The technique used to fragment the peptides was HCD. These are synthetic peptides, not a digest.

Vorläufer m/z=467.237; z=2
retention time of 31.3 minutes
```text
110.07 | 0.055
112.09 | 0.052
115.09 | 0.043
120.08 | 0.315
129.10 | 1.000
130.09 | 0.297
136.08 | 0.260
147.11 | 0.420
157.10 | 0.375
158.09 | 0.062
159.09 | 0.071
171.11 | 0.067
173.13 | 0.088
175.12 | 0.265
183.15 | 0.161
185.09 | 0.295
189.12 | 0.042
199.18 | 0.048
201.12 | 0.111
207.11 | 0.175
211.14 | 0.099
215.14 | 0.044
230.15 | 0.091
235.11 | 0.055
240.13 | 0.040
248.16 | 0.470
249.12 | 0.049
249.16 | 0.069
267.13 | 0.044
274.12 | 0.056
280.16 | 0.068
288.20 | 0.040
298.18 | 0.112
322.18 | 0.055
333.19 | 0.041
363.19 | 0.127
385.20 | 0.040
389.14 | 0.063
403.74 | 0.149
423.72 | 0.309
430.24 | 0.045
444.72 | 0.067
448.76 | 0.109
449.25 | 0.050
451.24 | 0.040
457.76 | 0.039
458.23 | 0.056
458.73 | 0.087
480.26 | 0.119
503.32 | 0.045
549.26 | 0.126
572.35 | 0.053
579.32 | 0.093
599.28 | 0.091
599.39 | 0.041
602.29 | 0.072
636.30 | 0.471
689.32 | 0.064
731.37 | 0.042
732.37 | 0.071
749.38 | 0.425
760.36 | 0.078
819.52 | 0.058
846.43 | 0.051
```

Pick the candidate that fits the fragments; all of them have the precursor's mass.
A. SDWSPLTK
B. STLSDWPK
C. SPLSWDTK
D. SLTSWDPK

Choose C, SPLSWDTK. Ion matches (b and y): 5 for A, 4 for B, 9 for C and 4 for D.

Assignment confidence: 99%
Peaks accounted for: y1 147.11 | y2 248.16 | y3 363.19 | y4 549.26 | y5 636.30 | y6 749.38 | y7²⁺ 423.72 | b2 185.09 | b3 298.18 | y1-H2O 129.10 | y1-NH3 130.09 | y2-H2O 230.15 | y6-H2O 731.37 | b3-H2O 280.16 | a2 157.10 | parent-H2O²⁺ 458.23 | int. LS-CO 173.13 | int. PL-CO 183.15 | int. LS 201.12 | int. PL 211.14 | int. SW 274.12 | int. SWD 389.14 | int. PLSWD 599.28 | Imm-W 159.09